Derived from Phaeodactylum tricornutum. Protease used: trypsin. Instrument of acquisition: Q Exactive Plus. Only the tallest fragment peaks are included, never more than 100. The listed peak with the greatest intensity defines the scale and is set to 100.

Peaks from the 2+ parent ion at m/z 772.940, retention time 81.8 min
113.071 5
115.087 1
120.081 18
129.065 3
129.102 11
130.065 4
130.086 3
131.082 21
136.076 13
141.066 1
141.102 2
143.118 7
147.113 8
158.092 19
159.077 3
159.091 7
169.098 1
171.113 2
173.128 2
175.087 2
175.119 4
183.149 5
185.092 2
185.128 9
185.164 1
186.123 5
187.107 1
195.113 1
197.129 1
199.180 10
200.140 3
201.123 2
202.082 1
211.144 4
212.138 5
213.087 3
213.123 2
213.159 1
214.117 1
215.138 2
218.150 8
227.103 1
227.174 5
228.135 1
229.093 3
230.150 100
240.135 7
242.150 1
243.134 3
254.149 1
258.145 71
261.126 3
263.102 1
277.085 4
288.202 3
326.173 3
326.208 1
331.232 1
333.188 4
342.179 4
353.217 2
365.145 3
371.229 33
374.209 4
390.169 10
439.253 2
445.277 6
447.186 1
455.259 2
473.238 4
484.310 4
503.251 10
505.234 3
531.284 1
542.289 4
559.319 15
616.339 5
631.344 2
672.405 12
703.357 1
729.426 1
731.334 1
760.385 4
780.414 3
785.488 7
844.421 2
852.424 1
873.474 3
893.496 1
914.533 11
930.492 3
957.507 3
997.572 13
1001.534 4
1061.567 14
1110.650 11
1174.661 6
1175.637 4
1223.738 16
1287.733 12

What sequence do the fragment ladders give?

Converting the precursor at m/z 772.940 (2+) to neutral mass gives 1543.865 Da.

y series read C-terminus first; origin at water plus a proton (19.018):
y1 147.113: +128.095 = K
y2 218.150: +71.037 = A
y3 331.232: +113.082 = L/I
y4 445.277: +114.045 = N
y5 559.319: +114.042 = N
y6 672.405: +113.086 = L/I
y7 785.488: +113.083 = L/I
y8 914.533: +129.045 = E
y9 1061.567: +147.034 = M(+15.99)
y10 1174.661: +113.094 = L/I
y11 1287.733: +113.072 = L/I
From the last y ion to the intact peptide (MH+): 257.14 = a gap (could be E + K, or R + T, in either order)

b ions read from the N-terminal end; the starting point is a proton (1.007):
b1 159.077: +158.070 = T with the terminal +57.02
b2 258.145: +99.068 = V
b3 371.229: +113.084 = L/I
b4 484.310: +113.081 = L/I
b5 631.344: +147.034 = M(+15.99)
b6 760.385: +129.041 = E
b7 873.474: +113.089 = L/I

Answer: the peptide is [Carbamidomethyl]-TVLIM[Oxidation]ELINNIAK, with calculated mass 1543.864 Da. The ladders do not distinguish L from I.

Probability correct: 85%
Peak assignments: 230.150 a2, 258.145 b2, 371.229 b3, 131.082 a1, 1223.738 y11-CH4SO, 559.319 y5, 1061.567 y9, 997.572 y9-CH4SO, 1287.733 y11, 672.405 y6, 1110.650 y10-CH4SO, 129.102 y1-H2O, 914.533 y8, 390.169 int. IM[Oxidation]E, 503.251 int. LIM[Oxidation]E, 199.180 int. LI-CO, 185.128 int. IA, 147.113 y1, 218.150 y2, 785.488 y7, 240.135 b2-H2O, 445.277 y4, 1174.661 y10, 227.174 int. LI, 484.310 b4, 760.385 b6, 342.179 int. INN, 374.209 int. LIM[Oxidation], 542.289 y5-NH3, 277.085 int. M[Oxidation]E, 229.093 int. NN, 243.134 int. EL, 261.126 int. IM[Oxidation], 159.077 b1, 130.086 y1-NH3, 200.140 y2-H2O, 873.474 b7, 631.344 b5, 353.217 b3-H2O, 455.259 int. LINN, 215.138 int. EL-CO, 201.123 y2-NH3, 531.284 y9^2+, 213.159 int. VL, 228.135 int. IN, 185.164 int. VL-CO, 331.232 y3